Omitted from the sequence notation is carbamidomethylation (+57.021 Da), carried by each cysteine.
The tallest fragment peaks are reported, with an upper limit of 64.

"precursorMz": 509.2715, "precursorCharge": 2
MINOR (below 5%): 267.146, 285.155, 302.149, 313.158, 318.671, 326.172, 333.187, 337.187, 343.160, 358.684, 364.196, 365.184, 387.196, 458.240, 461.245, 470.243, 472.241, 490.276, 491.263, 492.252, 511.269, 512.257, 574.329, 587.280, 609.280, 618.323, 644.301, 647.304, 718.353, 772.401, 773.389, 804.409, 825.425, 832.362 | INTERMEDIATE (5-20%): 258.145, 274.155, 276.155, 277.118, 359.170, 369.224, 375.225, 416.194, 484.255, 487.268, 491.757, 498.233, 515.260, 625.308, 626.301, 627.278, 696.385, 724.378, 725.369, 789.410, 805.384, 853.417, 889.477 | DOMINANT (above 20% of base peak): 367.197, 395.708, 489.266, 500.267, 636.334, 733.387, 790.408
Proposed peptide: QVGPFNVEK
Estimated probability: 99%
Chemical formula: C46H72N12O14 | Precursor mass error: -0.6 ppm | Bond coverage: 7 of 8 | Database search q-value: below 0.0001 | Observed mass: 1016.528 Da | Stretches of unproven order: E8-K9
What each peak is:
258.145,y2-H2O
267.146,b3-H2O
276.155,y2
285.155,b3
302.149,internal-GPF
318.671,y5 2+
343.160,internal-NVE
358.684,y6-NH3 2+
359.170,internal-PFN
364.196,b4-H2O
365.184,b4-NH3
367.197,y6 2+
375.225,y3
387.196,y7-NH3 2+
395.708,y7 2+
416.194,internal-GPFN
458.240,internal-PFNV
472.241,y4-NH3
489.266,y4
500.267,prec-H2O 2+
511.269,b5-H2O
587.280,internal-PFNVE
618.323,y5-H2O
625.308,b6-H2O
636.334,y5
724.378,b7-H2O
733.387,y6
772.401,y7-H2O
773.389,y7-NH3
790.408,y7
853.417,b8-H2O
889.477,y8

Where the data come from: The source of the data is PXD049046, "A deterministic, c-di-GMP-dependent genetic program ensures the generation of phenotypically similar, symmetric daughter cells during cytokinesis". Sample origin: Myxococcus xanthus. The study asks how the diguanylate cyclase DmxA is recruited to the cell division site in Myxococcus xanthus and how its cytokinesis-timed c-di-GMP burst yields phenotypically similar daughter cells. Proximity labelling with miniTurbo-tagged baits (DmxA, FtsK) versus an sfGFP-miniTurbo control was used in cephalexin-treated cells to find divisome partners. Experimental condition: material: cells; treatment: biotin 100 µM and cephalexin 35 µg/ml; time: 4 h; medium: 1% CTT liquid medium; extract: streptavidin enrichment of biotinylated proteins, on-bead tryptic digest. Proteolysis: trypsin. Spectra were recorded on Orbitrap Exploris 480 using HCD fragmentation.